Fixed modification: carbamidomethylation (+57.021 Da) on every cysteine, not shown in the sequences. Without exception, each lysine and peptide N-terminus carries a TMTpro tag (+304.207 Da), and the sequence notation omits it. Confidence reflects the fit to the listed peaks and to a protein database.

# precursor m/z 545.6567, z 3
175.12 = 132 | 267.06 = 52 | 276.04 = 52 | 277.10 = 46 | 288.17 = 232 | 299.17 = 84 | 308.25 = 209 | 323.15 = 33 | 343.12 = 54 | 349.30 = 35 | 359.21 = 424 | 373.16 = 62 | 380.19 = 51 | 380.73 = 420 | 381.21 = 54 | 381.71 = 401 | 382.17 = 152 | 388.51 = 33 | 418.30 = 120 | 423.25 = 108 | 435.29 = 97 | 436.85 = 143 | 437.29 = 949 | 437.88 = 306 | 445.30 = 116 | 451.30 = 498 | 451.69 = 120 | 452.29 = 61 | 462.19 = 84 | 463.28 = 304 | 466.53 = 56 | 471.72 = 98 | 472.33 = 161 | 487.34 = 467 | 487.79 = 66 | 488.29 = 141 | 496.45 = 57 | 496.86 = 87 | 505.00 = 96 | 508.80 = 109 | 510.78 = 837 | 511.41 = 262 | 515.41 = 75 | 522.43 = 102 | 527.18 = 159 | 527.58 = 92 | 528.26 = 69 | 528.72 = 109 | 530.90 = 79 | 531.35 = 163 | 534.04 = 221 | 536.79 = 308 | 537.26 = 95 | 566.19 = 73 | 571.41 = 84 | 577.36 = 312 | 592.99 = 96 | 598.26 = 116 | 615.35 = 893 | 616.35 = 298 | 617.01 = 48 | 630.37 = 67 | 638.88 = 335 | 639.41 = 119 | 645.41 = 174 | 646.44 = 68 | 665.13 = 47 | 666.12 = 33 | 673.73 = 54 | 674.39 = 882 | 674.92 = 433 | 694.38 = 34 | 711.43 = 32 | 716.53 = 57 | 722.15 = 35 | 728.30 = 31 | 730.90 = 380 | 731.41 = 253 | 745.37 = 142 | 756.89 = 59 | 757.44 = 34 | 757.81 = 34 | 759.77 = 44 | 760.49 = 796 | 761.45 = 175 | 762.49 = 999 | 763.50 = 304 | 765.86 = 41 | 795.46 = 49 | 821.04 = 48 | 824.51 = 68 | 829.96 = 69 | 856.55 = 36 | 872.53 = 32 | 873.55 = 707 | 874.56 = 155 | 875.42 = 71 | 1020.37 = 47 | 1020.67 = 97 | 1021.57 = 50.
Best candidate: LLNDLFQQALR
Posterior probability: 99%
Competing matches: n/a
PTMs: only the fixed ones
Chemical formula: C68[13C]7H124N18[15N]2O20
Calculated mass: 1633.9476 Da
Bond coverage: 10 of 10
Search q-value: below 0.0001
Order taken from the database: none
Fragment assignments: y1 175.12 | y2 288.17 | y3 359.21 | y4 487.34 | y5 615.35 | y5^2 308.25 | y6 762.49 | y6^2 382.17 | b1 418.30 | b2 531.35 | b3 645.41 | b4 760.49 | b5 873.55 | b5^2 437.29 | b6 1020.67 | b6^2 510.78 | b8^2 638.88 | b9^2 674.39 | b10^2 730.90 | y6-17 745.37 | b5-17 856.55 | y5+i 616.35 | b3+i 646.44 | b4+i 761.45 | y6+i 763.50 | b5+i 874.56 | b6+i 1021.57

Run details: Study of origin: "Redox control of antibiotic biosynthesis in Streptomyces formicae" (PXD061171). The sample material stems from Streptomyces formicae. Recorded for this sample: material: whole-cell biomass; medium: SFM agar; time: 5 days growth. The protease used was trypsin. Fragmentation by CID; spectra measured on Orbitrap Eclipse. Fragments were measured at unit resolution, so match them within 0.5 m/z.